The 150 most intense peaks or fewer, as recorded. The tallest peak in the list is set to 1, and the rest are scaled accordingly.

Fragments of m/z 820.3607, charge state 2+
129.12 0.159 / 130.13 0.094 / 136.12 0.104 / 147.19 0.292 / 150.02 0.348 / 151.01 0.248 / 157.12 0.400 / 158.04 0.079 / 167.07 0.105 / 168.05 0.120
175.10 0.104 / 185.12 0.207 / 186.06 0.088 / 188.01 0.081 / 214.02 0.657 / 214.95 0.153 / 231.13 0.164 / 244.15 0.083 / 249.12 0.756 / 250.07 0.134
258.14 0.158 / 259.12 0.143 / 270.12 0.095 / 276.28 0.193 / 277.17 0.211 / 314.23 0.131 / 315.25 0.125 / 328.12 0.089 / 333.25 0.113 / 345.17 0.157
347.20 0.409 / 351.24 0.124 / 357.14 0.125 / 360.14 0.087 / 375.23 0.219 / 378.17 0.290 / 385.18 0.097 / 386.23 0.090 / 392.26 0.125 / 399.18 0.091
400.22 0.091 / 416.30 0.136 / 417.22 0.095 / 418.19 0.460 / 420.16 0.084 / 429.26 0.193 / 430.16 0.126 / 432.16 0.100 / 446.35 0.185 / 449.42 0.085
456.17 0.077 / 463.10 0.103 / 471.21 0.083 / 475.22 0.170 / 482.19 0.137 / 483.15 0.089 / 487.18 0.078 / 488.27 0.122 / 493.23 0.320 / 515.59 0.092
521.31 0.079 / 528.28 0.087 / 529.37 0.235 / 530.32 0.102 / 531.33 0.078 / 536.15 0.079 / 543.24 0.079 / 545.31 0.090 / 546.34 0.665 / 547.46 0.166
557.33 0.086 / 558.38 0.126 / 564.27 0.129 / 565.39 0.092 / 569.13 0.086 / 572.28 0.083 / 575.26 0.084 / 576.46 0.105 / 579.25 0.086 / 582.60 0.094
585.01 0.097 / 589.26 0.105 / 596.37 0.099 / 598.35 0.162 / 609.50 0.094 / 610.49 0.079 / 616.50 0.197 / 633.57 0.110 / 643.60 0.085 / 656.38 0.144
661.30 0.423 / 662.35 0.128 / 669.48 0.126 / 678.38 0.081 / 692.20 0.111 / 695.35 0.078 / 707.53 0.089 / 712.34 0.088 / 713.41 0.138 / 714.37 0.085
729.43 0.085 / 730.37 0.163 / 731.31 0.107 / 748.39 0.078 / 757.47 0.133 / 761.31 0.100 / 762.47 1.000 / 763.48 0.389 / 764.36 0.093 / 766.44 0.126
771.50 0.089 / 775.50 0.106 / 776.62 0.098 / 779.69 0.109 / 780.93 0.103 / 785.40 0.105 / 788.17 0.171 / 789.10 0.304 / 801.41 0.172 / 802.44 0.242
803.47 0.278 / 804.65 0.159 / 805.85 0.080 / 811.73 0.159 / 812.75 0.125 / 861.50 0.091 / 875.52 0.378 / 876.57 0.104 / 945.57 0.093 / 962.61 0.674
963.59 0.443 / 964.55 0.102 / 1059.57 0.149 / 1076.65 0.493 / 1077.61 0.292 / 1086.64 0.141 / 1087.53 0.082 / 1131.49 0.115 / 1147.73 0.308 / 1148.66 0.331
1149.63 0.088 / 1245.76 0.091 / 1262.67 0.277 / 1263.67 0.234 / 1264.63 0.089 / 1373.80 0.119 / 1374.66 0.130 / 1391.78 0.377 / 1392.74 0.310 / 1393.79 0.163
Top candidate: TM[Oxidation]EDANSITDQAAEK [confident, 99%]
Modified residues: oxidation on M2 | Elemental formula: C64H106N18O30S | Error: +1.6 ppm | Bond coverage: 12 of 14 | Protein: Polypeptide n-acetylgalactosaminyltransferase 12, putative (TGME49_258770, A0A125YYQ7) | Species: Toxoplasma gondii | Observed mass: 1638.707 Da | Residues whose order the peaks leave open: T1-M2, T9-D10
Peak labels: 147.19: y1 | 231.13: b2-H2O | 249.12: b2 | 276.28: y2 | 347.20: y3 | 360.14: b3-H2O | 378.17: b3 | 418.19: y4 | 475.22: b4-H2O | 493.23: b4 | 529.37: y5-NH3 | 530.32: y5-NH3 iso1 | 536.15: a5 | 546.34: y5 | 547.46: y5 iso1 | 564.27: b5 | 661.30: y6 or b6-NH3 | 678.38: b6 | 748.39: b7-NH3 | 762.47: y7 | 763.48: y7 iso1 | 875.52: y8 | 876.57: y8 iso1 | 945.57: y9-NH3 | 962.61: y9 | 963.59: y9 iso1 | 1059.57: y10-NH3 | 1076.65: y10 | 1077.61: y10 iso1 | 1147.73: y11 | 1262.67: y12 | 1263.67: y12 iso1 | 1374.66: y13-NH3 | 1391.78: y13 | 1392.74: y13 iso1

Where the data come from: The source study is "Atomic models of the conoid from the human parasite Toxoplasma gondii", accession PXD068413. The sample analysed here came from Toxoplasma gondii. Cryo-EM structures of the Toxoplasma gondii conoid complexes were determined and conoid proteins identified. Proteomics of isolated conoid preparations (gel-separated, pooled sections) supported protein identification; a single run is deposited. Digestion protease: trypsin. Instrument = Orbitrap Eclipse. MS2 resolution: low (0.5 m/z tolerance).